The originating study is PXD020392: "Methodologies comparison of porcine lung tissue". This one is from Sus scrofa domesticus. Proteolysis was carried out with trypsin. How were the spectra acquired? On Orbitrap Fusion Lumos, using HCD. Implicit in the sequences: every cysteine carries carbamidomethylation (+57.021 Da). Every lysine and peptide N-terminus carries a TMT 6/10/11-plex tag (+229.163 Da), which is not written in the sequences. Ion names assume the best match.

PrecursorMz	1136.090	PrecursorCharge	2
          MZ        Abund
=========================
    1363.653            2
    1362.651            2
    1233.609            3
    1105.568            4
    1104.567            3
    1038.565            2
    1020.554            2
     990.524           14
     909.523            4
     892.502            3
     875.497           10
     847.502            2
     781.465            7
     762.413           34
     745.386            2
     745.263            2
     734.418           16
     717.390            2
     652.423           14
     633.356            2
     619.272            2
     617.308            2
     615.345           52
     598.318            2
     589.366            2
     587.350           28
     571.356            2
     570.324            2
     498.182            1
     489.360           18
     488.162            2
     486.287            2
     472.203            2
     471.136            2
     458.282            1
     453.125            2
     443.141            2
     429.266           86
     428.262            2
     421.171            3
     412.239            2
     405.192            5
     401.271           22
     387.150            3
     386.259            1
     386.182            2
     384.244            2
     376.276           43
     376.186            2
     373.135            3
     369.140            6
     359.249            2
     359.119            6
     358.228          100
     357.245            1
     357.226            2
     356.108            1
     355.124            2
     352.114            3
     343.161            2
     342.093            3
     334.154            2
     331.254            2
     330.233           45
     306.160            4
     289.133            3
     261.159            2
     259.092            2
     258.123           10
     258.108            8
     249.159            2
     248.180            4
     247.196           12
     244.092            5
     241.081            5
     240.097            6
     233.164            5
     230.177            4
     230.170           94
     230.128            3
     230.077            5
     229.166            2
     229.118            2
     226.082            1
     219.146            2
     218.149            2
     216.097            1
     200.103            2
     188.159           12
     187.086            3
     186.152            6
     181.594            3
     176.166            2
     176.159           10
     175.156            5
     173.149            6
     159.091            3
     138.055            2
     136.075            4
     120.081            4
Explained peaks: 376.276 y1 +K, 489.360 y2 +I, 652.423 y3 +Y, 781.465 y4 +E, 909.523 y5 +Q, 1038.565 y6 +E, 358.228 b1 +Q, 429.266 b2 +A, 615.345 b3 +W, 762.413 b4 +F, 875.497 b5 +I, 990.524 b6 +D, 1104.567 b7 +N, 1233.609 b8 +E, 1362.651 b9 +E, 359.249 y1-NH3, 892.502 y5-NH3, 1020.554 y6-H2O, 412.239 b2-NH3, 598.318 b3-NH3, 745.386 b4-NH3, 330.233 a1, 401.271 a2, 587.350 a3, 734.418 a4, 847.502 a5, 216.097 internal-NE-CO, 226.082 internal-NE-H2O, 229.118 internal-ID, 230.077 internal-DN, 230.128 internal-AW-CO, 233.164 internal-FI-CO, 240.097 internal-EQ-H2O, 241.081 internal-EE-H2O, 244.092 internal-NE, 258.108 internal-EQ, 258.123 internal-AW, 259.092 internal-EE, 261.159 internal-FI, 306.160 internal-WF-CO, 334.154 internal-WF, 343.161 internal-IDN, 355.124 internal-NEE-H2O, 359.119 internal-DNE, 369.140 internal-EEQ-H2O, 373.135 internal-NEE, 376.186 internal-FID, 387.150 internal-EEQ, 405.192 internal-AWF, 421.171 internal-QEY, 472.203 internal-IDNE, 488.162 internal-DNEE, 120.081 imm. F, 136.075 imm. Y, 159.091 imm. W, 230.170 whole tag, 1105.568 b7 isotope, 1363.653 b9 isotope
Sequence: QAWFIDNEEQEYIK
Chance of being right: 0.99
Not ruled out: none
Chemical formula: C99[13C]8H157N21[15N]2O31
Intensity explained: 85%
Cleavages seen: 13 of 13
Precursor neutral mass: 2270.165 Da
Order taken from the database: none